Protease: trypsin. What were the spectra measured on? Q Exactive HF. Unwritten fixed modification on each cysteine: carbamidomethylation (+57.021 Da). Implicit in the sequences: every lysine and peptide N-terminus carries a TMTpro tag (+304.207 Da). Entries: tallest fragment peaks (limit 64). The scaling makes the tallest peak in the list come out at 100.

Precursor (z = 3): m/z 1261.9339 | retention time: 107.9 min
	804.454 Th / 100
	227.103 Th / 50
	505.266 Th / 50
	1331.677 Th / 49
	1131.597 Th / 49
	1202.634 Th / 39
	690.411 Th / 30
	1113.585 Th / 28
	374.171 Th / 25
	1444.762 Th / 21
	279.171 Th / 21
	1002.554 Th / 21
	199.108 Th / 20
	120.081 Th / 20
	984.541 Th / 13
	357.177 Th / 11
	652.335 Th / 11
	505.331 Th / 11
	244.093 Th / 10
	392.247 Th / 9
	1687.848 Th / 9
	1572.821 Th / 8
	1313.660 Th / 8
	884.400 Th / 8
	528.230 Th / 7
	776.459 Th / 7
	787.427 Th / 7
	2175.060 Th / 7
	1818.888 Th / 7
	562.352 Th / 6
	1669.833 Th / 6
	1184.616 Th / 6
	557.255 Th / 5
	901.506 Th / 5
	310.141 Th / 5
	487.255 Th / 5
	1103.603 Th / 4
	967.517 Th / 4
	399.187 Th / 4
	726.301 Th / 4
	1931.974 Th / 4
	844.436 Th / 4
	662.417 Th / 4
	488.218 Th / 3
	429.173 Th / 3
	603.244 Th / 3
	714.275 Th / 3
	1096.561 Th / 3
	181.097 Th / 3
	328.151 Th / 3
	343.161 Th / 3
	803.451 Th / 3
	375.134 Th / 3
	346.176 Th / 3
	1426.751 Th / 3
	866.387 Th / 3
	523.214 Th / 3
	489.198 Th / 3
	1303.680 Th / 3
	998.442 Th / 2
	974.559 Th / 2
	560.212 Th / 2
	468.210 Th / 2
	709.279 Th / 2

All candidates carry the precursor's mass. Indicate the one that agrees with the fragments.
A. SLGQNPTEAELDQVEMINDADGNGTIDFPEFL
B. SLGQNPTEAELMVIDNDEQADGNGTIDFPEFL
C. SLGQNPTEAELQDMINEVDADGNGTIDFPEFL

C. Number of matched b and y ions: 15 for A, 14 for B and 19 for C.

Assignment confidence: confident, 99%
Interpreted peaks: 804.454 is b5; 227.103 is int(PE); 505.266 is y4; 1331.677 is b10; 1131.597 is b8; 1202.634 is b9; 690.411 is b4; 1113.585 is b8-H2O; 374.171 is int(FPE); 1444.762 is b11; 279.171 is y2; 1002.554 is b7; 199.108 is int(PT); 120.081 is imm F; 984.541 is b7-H2O; 357.177 is int(LQD); 652.335 is y5; 505.331 is b2; 244.093 is int(QD); 392.247 is b1; 1687.848 is b13; 1572.821 is b12; 1313.660 is b10-H2O; 528.230 is int(PTEAE); 776.459 is a5; 787.427 is b5-NH3; 2175.060 is b17; 1818.888 is b14; 562.352 is b3; 1669.833 is b13-H2O; 1184.616 is b9-H2O; 901.506 is b6; 310.141 is int(PTE-H2O); 487.255 is y4-H2O; 1103.603 is a8; 399.187 is int(PTEA); 1931.974 is b15; 662.417 is a4; 488.218 is int(LQDM); 181.097 is int(PT-H2O); 328.151 is int(PTE); 343.161 is int(NEV); 375.134 is int(QDM); 1426.751 is b11-H2O; 489.198 is int(DFPE); 1303.680 is a10; 974.559 is a7